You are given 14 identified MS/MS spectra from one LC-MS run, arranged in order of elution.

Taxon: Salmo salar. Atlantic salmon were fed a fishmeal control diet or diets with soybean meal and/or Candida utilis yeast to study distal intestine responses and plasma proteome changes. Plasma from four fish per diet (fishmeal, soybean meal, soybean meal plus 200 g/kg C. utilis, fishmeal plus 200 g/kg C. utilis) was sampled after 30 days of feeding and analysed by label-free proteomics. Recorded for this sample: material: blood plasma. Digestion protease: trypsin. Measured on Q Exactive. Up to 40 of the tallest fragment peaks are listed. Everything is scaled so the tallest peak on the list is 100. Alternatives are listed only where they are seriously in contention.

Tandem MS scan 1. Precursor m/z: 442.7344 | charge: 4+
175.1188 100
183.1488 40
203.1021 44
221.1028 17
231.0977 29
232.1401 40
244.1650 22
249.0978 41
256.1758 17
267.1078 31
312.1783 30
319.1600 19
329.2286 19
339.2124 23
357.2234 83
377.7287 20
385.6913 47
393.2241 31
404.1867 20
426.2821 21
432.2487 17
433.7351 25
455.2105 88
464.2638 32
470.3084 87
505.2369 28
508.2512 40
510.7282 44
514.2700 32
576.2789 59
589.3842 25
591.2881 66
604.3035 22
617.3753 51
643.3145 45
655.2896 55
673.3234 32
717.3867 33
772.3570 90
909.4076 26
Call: RVTLFLEHEETTHR (confidence 99%)
Chemical formula: C77H122N24O24 | Theoretical neutral mass: 1766.9064 Da
Identified fragments:
175.1188 100 <y1>
183.1488 40 <unassigned>
203.1021 44 <int. TT>
221.1028 17 <unassigned>
231.0977 29 <int. ET>
232.1401 40 <unassigned>
244.1650 22 <unassigned>
249.0978 41 <int. EH-H2O>
256.1758 17 <b2>
267.1078 31 <int. EH>
312.1783 30 <y2>
319.1600 19 <unassigned>
329.2286 19 <a3>
339.2124 23 <b3-H2O>
357.2234 83 <b3>
377.7287 20 <unassigned>
385.6913 47 <unassigned>
393.2241 31 <unassigned>
404.1867 20 <unassigned>
426.2821 21 <unassigned>
432.2487 17 <unassigned>
433.7351 25 <unassigned>
455.2105 88 <y7++>
464.2638 32 <unassigned>
470.3084 87 <b4>
505.2369 28 <unassigned>
508.2512 40 <unassigned>
510.7282 44 <y8-H2O++>
514.2700 32 <y4>
576.2789 59 <y9++>
589.3842 25 <a5>
591.2881 66 <unassigned>
604.3035 22 <unassigned>
617.3753 51 <b5>
643.3145 45 <y5>
655.2896 55 <unassigned>
673.3234 32 <unassigned>
717.3867 33 <unassigned>
772.3570 90 <y6>
909.4076 26 <y7>

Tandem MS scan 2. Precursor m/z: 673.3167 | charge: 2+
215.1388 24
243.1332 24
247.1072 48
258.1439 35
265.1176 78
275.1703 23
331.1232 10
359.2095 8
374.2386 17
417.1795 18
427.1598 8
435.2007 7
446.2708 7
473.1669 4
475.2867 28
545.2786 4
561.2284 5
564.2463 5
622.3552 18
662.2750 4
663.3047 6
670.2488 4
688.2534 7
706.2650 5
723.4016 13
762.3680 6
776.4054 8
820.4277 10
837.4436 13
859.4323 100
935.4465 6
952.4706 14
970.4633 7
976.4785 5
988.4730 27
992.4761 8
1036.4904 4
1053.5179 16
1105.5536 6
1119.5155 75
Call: EYTDNTFTVQK (confidence 99%)
Chemical formula: C59H88N14O22 | Theoretical neutral mass: 1344.6198 Da
Identified fragments:
215.1388 24 <unassigned>
243.1332 24 <unassigned>
247.1072 48 <unassigned>
258.1439 35 <y2-NH3>
265.1176 78 <a2>
275.1703 23 <y2>
331.1232 10 <int. TDN>
359.2095 8 <unassigned>
374.2386 17 <y3>
417.1795 18 <unassigned>
427.1598 8 <unassigned>
435.2007 7 <unassigned>
446.2708 7 <unassigned>
473.1669 4 <unassigned>
475.2867 28 <y4>
545.2786 4 <unassigned>
561.2284 5 <unassigned>
564.2463 5 <unassigned>
622.3552 18 <y5>
662.2750 4 <unassigned>
663.3047 6 <unassigned>
670.2488 4 <unassigned>
688.2534 7 <unassigned>
706.2650 5 <b6-H2O>
723.4016 13 <y6>
762.3680 6 <unassigned>
776.4054 8 <unassigned>
820.4277 10 <unassigned>
837.4436 13 <y7>
859.4323 100 <unassigned>
935.4465 6 <y8-NH3>
952.4706 14 <y8>
970.4633 7 <unassigned>
976.4785 5 <unassigned>
988.4730 27 <unassigned>
992.4761 8 <unassigned>
1036.4904 4 <y9-NH3>
1053.5179 16 <y9>
1105.5536 6 <unassigned>
1119.5155 75 <unassigned>

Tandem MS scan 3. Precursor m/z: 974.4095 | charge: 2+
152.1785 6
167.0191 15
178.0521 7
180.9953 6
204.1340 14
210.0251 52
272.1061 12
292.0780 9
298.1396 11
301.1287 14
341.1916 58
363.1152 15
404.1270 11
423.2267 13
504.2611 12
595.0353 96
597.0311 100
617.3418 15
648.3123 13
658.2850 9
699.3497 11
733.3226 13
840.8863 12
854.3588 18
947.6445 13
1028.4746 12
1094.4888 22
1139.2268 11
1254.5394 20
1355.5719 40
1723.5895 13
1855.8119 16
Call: DSIGGYTC[Carbamidomethyl]SC[Carbamidomethyl]TELYHGK (confidence 90%)
Chemical formula: C81H122N22O30S2 | Theoretical neutral mass: 1946.8139 Da
Identified fragments:
152.1785 6 <unassigned>
167.0191 15 <unassigned>
178.0521 7 <unassigned>
180.9953 6 <unassigned>
204.1340 14 <y2>
210.0251 52 <unassigned>
272.1061 12 <unassigned>
292.0780 9 <unassigned>
298.1396 11 <b3-H2O>
301.1287 14 <unassigned>
341.1916 58 <y3>
363.1152 15 <unassigned>
404.1270 11 <unassigned>
423.2267 13 <unassigned>
504.2611 12 <y4>
595.0353 96 <unassigned>
597.0311 100 <unassigned>
617.3418 15 <y5>
648.3123 13 <unassigned>
658.2850 9 <unassigned>
699.3497 11 <unassigned>
733.3226 13 <unassigned>
840.8863 12 <unassigned>
854.3588 18 <unassigned>
947.6445 13 <unassigned>
1028.4746 12 <unassigned>
1094.4888 22 <y9>
1139.2268 11 <unassigned>
1254.5394 20 <y10>
1355.5719 40 <y11>
1723.5895 13 <unassigned>
1855.8119 16 <unassigned>

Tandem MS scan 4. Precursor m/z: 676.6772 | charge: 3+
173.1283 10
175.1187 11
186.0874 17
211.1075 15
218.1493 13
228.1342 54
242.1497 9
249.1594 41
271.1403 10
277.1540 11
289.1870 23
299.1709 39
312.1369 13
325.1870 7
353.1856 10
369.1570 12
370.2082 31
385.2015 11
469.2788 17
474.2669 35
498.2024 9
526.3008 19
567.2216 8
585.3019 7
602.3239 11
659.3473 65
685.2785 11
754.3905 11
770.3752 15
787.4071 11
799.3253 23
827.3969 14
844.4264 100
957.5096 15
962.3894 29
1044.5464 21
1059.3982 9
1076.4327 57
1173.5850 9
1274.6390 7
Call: VQAAVGPMTESLGQGQGQAAK (confidence 99%)
Chemical formula: C84H142N26O30S | Theoretical neutral mass: 2027.0106 Da
Identified fragments:
173.1283 10 <unassigned>
175.1187 11 <unassigned>
186.0874 17 <int. GQ>
211.1075 15 <b2-NH3>
218.1493 13 <y2>
228.1342 54 <b2>
242.1497 9 <int. AAV>
249.1594 41 <unassigned>
271.1403 10 <int. QAA>
277.1540 11 <unassigned>
289.1870 23 <y3>
299.1709 39 <b3>
312.1369 13 <unassigned>
325.1870 7 <int. AVGP>
353.1856 10 <b4-NH3>
369.1570 12 <unassigned>
370.2082 31 <b4>
385.2015 11 <unassigned>
469.2788 17 <b5>
474.2669 35 <y5>
498.2024 9 <unassigned>
526.3008 19 <b6>
567.2216 8 <unassigned>
585.3019 7 <y6-NH3>
602.3239 11 <y6>
659.3473 65 <y7>
685.2785 11 <unassigned>
754.3905 11 <b8>
770.3752 15 <y8-NH3>
787.4071 11 <y8>
799.3253 23 <unassigned>
827.3969 14 <y9-NH3>
844.4264 100 <y9>
957.5096 15 <y10>
962.3894 29 <unassigned>
1044.5464 21 <y11>
1059.3982 9 <unassigned>
1076.4327 57 <unassigned>
1173.5850 9 <y12>
1274.6390 7 <y13>

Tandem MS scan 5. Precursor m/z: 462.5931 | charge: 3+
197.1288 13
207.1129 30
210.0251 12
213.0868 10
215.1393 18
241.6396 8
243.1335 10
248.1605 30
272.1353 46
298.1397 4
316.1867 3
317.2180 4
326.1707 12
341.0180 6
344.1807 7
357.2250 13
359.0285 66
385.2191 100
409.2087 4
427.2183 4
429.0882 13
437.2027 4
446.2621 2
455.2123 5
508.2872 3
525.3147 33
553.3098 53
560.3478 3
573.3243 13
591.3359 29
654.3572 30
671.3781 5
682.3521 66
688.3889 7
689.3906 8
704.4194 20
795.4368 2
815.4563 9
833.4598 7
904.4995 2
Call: RDIPAEIETLTK (confidence 99%)
Chemical formula: C60H104N16O21 | Theoretical neutral mass: 1384.7562 Da
Identified fragments:
197.1288 13 <int. TL-H2O>
207.1129 30 <unassigned>
210.0251 12 <unassigned>
213.0868 10 <unassigned>
215.1393 18 <int. TL>
241.6396 8 <b4++>
243.1335 10 <int. EI>
248.1605 30 <y2>
272.1353 46 <b2>
298.1397 4 <int. PAE>
316.1867 3 <int. TLT>
317.2180 4 <unassigned>
326.1707 12 <int. DIP>
341.0180 6 <unassigned>
344.1807 7 <int. IET>
357.2250 13 <a3>
359.0285 66 <unassigned>
385.2191 100 <b3>
409.2087 4 <unassigned>
427.2183 4 <unassigned>
429.0882 13 <unassigned>
437.2027 4 <unassigned>
446.2621 2 <unassigned>
455.2123 5 <unassigned>
508.2872 3 <unassigned>
525.3147 33 <a5>
553.3098 53 <b5>
560.3478 3 <unassigned>
573.3243 13 <y5-H2O>
591.3359 29 <y5>
654.3572 30 <a6>
671.3781 5 <unassigned>
682.3521 66 <b6>
688.3889 7 <unassigned>
689.3906 8 <unassigned>
704.4194 20 <y6>
795.4368 2 <b7>
815.4563 9 <y7-H2O>
833.4598 7 <y7>
904.4995 2 <y8>

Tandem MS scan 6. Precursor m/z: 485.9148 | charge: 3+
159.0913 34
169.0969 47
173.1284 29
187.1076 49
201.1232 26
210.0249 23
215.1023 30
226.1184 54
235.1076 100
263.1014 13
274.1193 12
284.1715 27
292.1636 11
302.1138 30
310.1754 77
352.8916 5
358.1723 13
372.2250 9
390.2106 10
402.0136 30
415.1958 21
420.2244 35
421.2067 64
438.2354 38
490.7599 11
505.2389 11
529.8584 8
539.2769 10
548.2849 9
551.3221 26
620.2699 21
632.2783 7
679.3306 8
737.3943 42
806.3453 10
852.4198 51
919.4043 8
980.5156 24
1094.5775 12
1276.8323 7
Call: VDFNKDWIQYK (confidence 99%)
Chemical formula: C69H98N16O19 | Theoretical neutral mass: 1454.7194 Da
Identified fragments:
159.0913 34 <Imm-W>
169.0969 47 <unassigned>
173.1284 29 <unassigned>
187.1076 49 <a2>
201.1232 26 <unassigned>
210.0249 23 <unassigned>
215.1023 30 <b2>
226.1184 54 <unassigned>
235.1076 100 <int. DF-CO>
263.1014 13 <int. DF>
274.1193 12 <int. DW-CO>
284.1715 27 <unassigned>
292.1636 11 <y2-H2O>
302.1138 30 <int. DW>
310.1754 77 <y2>
352.8916 5 <unassigned>
358.1723 13 <int. NKD>
372.2250 9 <unassigned>
390.2106 10 <int. FNK>
402.0136 30 <unassigned>
415.1958 21 <int. DWI>
420.2244 35 <y3-H2O>
421.2067 64 <y3-NH3>
438.2354 38 <y3>
490.7599 11 <y7++>
505.2389 11 <int. DFNK>
529.8584 8 <unassigned>
539.2769 10 <y8-NH3++>
548.2849 9 <unassigned>
551.3221 26 <y4>
620.2699 21 <unassigned>
632.2783 7 <unassigned>
679.3306 8 <unassigned>
737.3943 42 <y5>
806.3453 10 <unassigned>
852.4198 51 <y6>
919.4043 8 <unassigned>
980.5156 24 <y7>
1094.5775 12 <y8>
1276.8323 7 <unassigned>

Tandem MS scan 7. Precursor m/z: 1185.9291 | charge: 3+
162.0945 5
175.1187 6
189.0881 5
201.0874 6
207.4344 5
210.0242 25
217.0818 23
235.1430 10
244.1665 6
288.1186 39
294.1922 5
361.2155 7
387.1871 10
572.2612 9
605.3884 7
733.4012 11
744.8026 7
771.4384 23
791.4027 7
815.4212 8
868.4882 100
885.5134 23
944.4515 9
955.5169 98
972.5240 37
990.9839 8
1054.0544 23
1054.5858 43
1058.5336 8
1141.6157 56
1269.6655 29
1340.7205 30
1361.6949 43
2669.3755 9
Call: SEAVTQSQLEEVKTQNSDLQAQSVSPPAELSVR (confidence 90%)
Chemical formula: C148H247N43O58 | Theoretical neutral mass: 3554.7700 Da
Identified fragments:
162.0945 5 <unassigned>
175.1187 6 <y1>
189.0881 5 <a2>
201.0874 6 <int. EA>
207.4344 5 <unassigned>
210.0242 25 <unassigned>
217.0818 23 <b2>
235.1430 10 <unassigned>
244.1665 6 <unassigned>
288.1186 39 <b3>
294.1922 5 <unassigned>
361.2155 7 <y3>
387.1871 10 <b4>
572.2612 9 <unassigned>
605.3884 7 <unassigned>
733.4012 11 <unassigned>
744.8026 7 <unassigned>
771.4384 23 <y7>
791.4027 7 <unassigned>
815.4212 8 <unassigned>
868.4882 100 <y8>
885.5134 23 <unassigned>
944.4515 9 <b9>
955.5169 98 <y9>
972.5240 37 <unassigned>
990.9839 8 <unassigned>
1054.0544 23 <unassigned>
1054.5858 43 <y10>
1058.5336 8 <unassigned>
1141.6157 56 <y11>
1269.6655 29 <y12>
1340.7205 30 <y13>
1361.6949 43 <unassigned>
2669.3755 9 <unassigned>

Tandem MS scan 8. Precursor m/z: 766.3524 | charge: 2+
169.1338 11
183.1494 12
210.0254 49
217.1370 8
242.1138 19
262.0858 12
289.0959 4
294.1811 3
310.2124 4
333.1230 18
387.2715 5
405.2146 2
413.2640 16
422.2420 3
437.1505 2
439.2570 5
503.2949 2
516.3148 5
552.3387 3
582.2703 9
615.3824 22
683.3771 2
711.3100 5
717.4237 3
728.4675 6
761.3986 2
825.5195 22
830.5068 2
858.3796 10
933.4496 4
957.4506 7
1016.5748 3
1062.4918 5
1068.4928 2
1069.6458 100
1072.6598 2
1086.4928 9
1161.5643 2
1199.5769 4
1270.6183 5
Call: TC[Carbamidomethyl]AIEVFEC[Carbamidomethyl]QFK (confidence 99%)
Chemical formula: C67H102N16O21S2 | Theoretical neutral mass: 1530.6847 Da
Identified fragments:
169.1338 11 <unassigned>
183.1494 12 <unassigned>
210.0254 49 <unassigned>
217.1370 8 <unassigned>
242.1138 19 <unassigned>
262.0858 12 <b2>
289.0959 4 <unassigned>
294.1811 3 <y2>
310.2124 4 <unassigned>
333.1230 18 <b3>
387.2715 5 <unassigned>
405.2146 2 <y3-NH3>
413.2640 16 <unassigned>
422.2420 3 <y3>
437.1505 2 <int. FEC[Carbamidomethyl]>
439.2570 5 <unassigned>
503.2949 2 <unassigned>
516.3148 5 <unassigned>
552.3387 3 <unassigned>
582.2703 9 <y4>
615.3824 22 <unassigned>
683.3771 2 <unassigned>
711.3100 5 <y5>
717.4237 3 <unassigned>
728.4675 6 <unassigned>
761.3986 2 <unassigned>
825.5195 22 <unassigned>
830.5068 2 <unassigned>
858.3796 10 <y6>
933.4496 4 <unassigned>
957.4506 7 <y7>
1016.5748 3 <unassigned>
1062.4918 5 <unassigned>
1068.4928 2 <unassigned>
1069.6458 100 <unassigned>
1072.6598 2 <unassigned>
1086.4928 9 <y8>
1161.5643 2 <unassigned>
1199.5769 4 <y9>
1270.6183 5 <y10>

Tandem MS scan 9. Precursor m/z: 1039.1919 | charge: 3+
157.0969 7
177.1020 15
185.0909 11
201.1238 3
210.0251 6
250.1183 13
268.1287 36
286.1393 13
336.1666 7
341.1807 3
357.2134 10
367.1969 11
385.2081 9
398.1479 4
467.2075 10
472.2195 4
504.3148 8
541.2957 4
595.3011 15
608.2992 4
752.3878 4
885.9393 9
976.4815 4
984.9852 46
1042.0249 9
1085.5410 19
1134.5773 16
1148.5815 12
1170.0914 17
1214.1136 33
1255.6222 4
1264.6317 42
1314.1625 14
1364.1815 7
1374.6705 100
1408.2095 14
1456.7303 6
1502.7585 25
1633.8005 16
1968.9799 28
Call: GFPSTVTSAVSIPTHMKPEGYNYYLLSR (confidence 90%)
Chemical formula: C142H215N35O42S | Theoretical neutral mass: 3114.5485 Da
Identified fragments:
157.0969 7 <int. PS-CO>
177.1020 15 <a2>
185.0909 11 <int. PS>
201.1238 3 <int. TV>
210.0251 6 <unassigned>
250.1183 13 <unassigned>
268.1287 36 <int. PST-H2O>
286.1393 13 <int. PST>
336.1666 7 <int. PTH>
341.1807 3 <unassigned>
357.2134 10 <unassigned>
367.1969 11 <unassigned>
385.2081 9 <int. PSTV>
398.1479 4 <unassigned>
467.2075 10 <int. PTHM>
472.2195 4 <b5-H2O>
504.3148 8 <unassigned>
541.2957 4 <unassigned>
595.3011 15 <int. PTHMK>
608.2992 4 <unassigned>
752.3878 4 <unassigned>
885.9393 9 <y14++>
976.4815 4 <y16-NH3++>
984.9852 46 <y16++>
1042.0249 9 <unassigned>
1085.5410 19 <b21-H2O++>
1134.5773 16 <y19++>
1148.5815 12 <y9>
1170.0914 17 <y20++>
1214.1136 33 <unassigned>
1255.6222 4 <y22-NH3++>
1264.6317 42 <unassigned>
1314.1625 14 <unassigned>
1364.1815 7 <y24++>
1374.6705 100 <y11>
1408.2095 14 <unassigned>
1456.7303 6 <unassigned>
1502.7585 25 <y12>
1633.8005 16 <y13>
1968.9799 28 <y16>

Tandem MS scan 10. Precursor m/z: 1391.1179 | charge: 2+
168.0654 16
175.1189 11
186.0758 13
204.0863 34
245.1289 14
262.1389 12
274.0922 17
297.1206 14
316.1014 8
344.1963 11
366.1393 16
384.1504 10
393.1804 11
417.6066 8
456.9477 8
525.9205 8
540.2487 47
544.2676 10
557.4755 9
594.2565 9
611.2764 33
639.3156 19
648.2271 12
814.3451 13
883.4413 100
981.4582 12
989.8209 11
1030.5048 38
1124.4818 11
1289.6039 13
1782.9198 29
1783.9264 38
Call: EGQSQVYGGNSEGQAC[Carbamidomethyl]VFPFVFMDK (confidence 90%)
Chemical formula: C122H177N31O40S2 | Theoretical neutral mass: 2780.2211 Da
Identified fragments:
168.0654 16 <unassigned>
175.1189 11 <unassigned>
186.0758 13 <unassigned>
204.0863 34 <unassigned>
245.1289 14 <int. FP>
262.1389 12 <y2>
274.0922 17 <unassigned>
297.1206 14 <b3-H2O>
316.1014 8 <unassigned>
344.1963 11 <int. VFP>
366.1393 16 <unassigned>
384.1504 10 <b4-H2O>
393.1804 11 <y3>
417.6066 8 <unassigned>
456.9477 8 <unassigned>
525.9205 8 <unassigned>
540.2487 47 <y4>
544.2676 10 <unassigned>
557.4755 9 <unassigned>
594.2565 9 <unassigned>
611.2764 33 <b6-H2O>
639.3156 19 <y5>
648.2271 12 <unassigned>
814.3451 13 <unassigned>
883.4413 100 <y7>
981.4582 12 <unassigned>
989.8209 11 <unassigned>
1030.5048 38 <y8>
1124.4818 11 <unassigned>
1289.6039 13 <y10>
1782.9198 29 <unassigned>
1783.9264 38 <unassigned>

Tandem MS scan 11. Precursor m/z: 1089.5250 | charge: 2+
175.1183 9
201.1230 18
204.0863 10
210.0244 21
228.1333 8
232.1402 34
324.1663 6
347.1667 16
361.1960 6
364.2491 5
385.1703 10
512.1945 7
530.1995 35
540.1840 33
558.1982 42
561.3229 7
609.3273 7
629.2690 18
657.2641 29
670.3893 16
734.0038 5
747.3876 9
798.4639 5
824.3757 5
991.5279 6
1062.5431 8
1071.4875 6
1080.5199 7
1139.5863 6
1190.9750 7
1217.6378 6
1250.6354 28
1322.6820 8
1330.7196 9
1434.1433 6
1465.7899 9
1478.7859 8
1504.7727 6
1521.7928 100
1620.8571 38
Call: DSMSHVGTLSTAMLWLWSR (confidence 90%)
Chemical formula: C96H148N26O28S2 | Theoretical neutral mass: 2177.0398 Da
Identified fragments:
175.1183 9 <y1>
201.1230 18 <int. LS>
204.0863 10 <unassigned>
210.0244 21 <unassigned>
228.1333 8 <unassigned>
232.1402 34 <unassigned>
324.1663 6 <int. SHV>
347.1667 16 <unassigned>
361.1960 6 <unassigned>
364.2491 5 <unassigned>
385.1703 10 <unassigned>
512.1945 7 <unassigned>
530.1995 35 <a5>
540.1840 33 <b5-H2O>
558.1982 42 <b5>
561.3229 7 <y4>
609.3273 7 <unassigned>
629.2690 18 <a6>
657.2641 29 <b6>
670.3893 16 <unassigned>
734.0038 5 <unassigned>
747.3876 9 <y5>
798.4639 5 <unassigned>
824.3757 5 <unassigned>
991.5279 6 <y7>
1062.5431 8 <y8>
1071.4875 6 <unassigned>
1080.5199 7 <p-H2O++>
1139.5863 6 <unassigned>
1190.9750 7 <unassigned>
1217.6378 6 <unassigned>
1250.6354 28 <y10>
1322.6820 8 <unassigned>
1330.7196 9 <unassigned>
1434.1433 6 <unassigned>
1465.7899 9 <unassigned>
1478.7859 8 <unassigned>
1504.7727 6 <y13-NH3>
1521.7928 100 <y13>
1620.8571 38 <y14>

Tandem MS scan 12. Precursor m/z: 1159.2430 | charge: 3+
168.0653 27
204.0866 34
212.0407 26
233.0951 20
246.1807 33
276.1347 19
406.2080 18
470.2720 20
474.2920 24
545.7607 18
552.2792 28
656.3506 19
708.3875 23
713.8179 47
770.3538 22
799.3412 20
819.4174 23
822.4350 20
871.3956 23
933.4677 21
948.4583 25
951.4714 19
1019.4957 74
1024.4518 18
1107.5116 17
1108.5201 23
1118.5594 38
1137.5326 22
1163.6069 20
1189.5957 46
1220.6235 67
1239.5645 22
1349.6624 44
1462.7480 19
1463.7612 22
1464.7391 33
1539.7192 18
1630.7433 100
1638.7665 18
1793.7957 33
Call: TMSPAHSSPQLSSDIVFDILEGNVQNSFDIVK (confidence 90%)
Chemical formula: C152H239N39O52S | Theoretical neutral mass: 3474.6977 Da
Identified fragments:
168.0653 27 <unassigned>
204.0866 34 <unassigned>
212.0407 26 <unassigned>
233.0951 20 <b2>
246.1807 33 <y2>
276.1347 19 <unassigned>
406.2080 18 <unassigned>
470.2720 20 <unassigned>
474.2920 24 <y4>
545.7607 18 <unassigned>
552.2792 28 <unassigned>
656.3506 19 <unassigned>
708.3875 23 <y6>
713.8179 47 <b14++>
770.3538 22 <b15++>
799.3412 20 <b8>
819.4174 23 <unassigned>
822.4350 20 <y7>
871.3956 23 <unassigned>
933.4677 21 <y8-NH3>
948.4583 25 <unassigned>
951.4714 19 <unassigned>
1019.4957 74 <unassigned>
1024.4518 18 <b10>
1107.5116 17 <unassigned>
1108.5201 23 <unassigned>
1118.5594 38 <unassigned>
1137.5326 22 <b11>
1163.6069 20 <y10>
1189.5957 46 <unassigned>
1220.6235 67 <y11>
1239.5645 22 <unassigned>
1349.6624 44 <y12>
1462.7480 19 <y13>
1463.7612 22 <y13 13C>
1464.7391 33 <unassigned>
1539.7192 18 <b15>
1630.7433 100 <unassigned>
1638.7665 18 <b16>
1793.7957 33 <unassigned>

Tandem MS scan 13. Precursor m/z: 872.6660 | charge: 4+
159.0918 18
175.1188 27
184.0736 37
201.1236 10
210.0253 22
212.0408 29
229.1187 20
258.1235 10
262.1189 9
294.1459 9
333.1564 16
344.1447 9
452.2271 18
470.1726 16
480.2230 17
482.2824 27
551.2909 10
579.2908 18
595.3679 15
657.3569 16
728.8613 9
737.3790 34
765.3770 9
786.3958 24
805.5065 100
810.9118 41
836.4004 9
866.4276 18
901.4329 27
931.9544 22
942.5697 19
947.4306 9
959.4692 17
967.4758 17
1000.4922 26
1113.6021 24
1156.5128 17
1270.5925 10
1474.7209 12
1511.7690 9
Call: FGGAFVWALDLDDFANQFC[Carbamidomethyl]AEGNHPLLGHLR (confidence 90%)
Chemical formula: C160H227N43O44S | Theoretical neutral mass: 3486.6568 Da
Identified fragments:
159.0918 18 <Imm-W>
175.1188 27 <y1>
184.0736 37 <unassigned>
201.1236 10 <int. LD-CO>
210.0253 22 <unassigned>
212.0408 29 <unassigned>
229.1187 20 <int. LD>
258.1235 10 <int. WA>
262.1189 9 <b3>
294.1459 9 <unassigned>
333.1564 16 <b4>
344.1447 9 <int. DLD>
452.2271 18 <a5>
470.1726 16 <unassigned>
480.2230 17 <b5>
482.2824 27 <y4>
551.2909 10 <unassigned>
579.2908 18 <b6>
595.3679 15 <y5>
657.3569 16 <y12++>
728.8613 9 <y13-NH3++>
737.3790 34 <y13++>
765.3770 9 <b7>
786.3958 24 <unassigned>
805.5065 100 <y7>
810.9118 41 <y14++>
836.4004 9 <b8>
866.4276 18 <y15-NH3++>
901.4329 27 <unassigned>
931.9544 22 <y16++>
942.5697 19 <y8>
947.4306 9 <unassigned>
959.4692 17 <unassigned>
967.4758 17 <y17++>
1000.4922 26 <unassigned>
1113.6021 24 <unassigned>
1156.5128 17 <unassigned>
1270.5925 10 <unassigned>
1474.7209 12 <unassigned>
1511.7690 9 <unassigned>

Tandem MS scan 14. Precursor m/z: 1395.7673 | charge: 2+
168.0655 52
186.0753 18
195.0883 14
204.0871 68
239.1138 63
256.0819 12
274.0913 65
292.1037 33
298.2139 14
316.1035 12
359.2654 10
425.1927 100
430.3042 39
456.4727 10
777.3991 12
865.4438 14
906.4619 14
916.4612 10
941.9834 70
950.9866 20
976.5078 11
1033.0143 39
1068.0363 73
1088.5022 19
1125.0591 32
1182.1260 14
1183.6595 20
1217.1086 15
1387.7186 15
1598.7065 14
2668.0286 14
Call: THWPVSENHLLTLEATAYALLALVK (confidence 90%)
Chemical formula: C130H204N32O36 | Theoretical neutral mass: 2789.5116 Da
Identified fragments:
168.0655 52 <unassigned>
186.0753 18 <unassigned>
195.0883 14 <unassigned>
204.0871 68 <unassigned>
239.1138 63 <b2>
256.0819 12 <unassigned>
274.0913 65 <unassigned>
292.1037 33 <unassigned>
298.2139 14 <int. ALL>
316.1035 12 <unassigned>
359.2654 10 <y3>
425.1927 100 <b3>
430.3042 39 <y4>
456.4727 10 <unassigned>
777.3991 12 <unassigned>
865.4438 14 <unassigned>
906.4619 14 <b16-H2O++>
916.4612 10 <unassigned>
941.9834 70 <b17-H2O++>
950.9866 20 <b17++>
976.5078 11 <unassigned>
1033.0143 39 <unassigned>
1068.0363 73 <b19++>
1088.5022 19 <b9>
1125.0591 32 <unassigned>
1182.1260 14 <unassigned>
1183.6595 20 <y22++>
1217.1086 15 <unassigned>
1387.7186 15 <unassigned>
1598.7065 14 <unassigned>
2668.0286 14 <unassigned>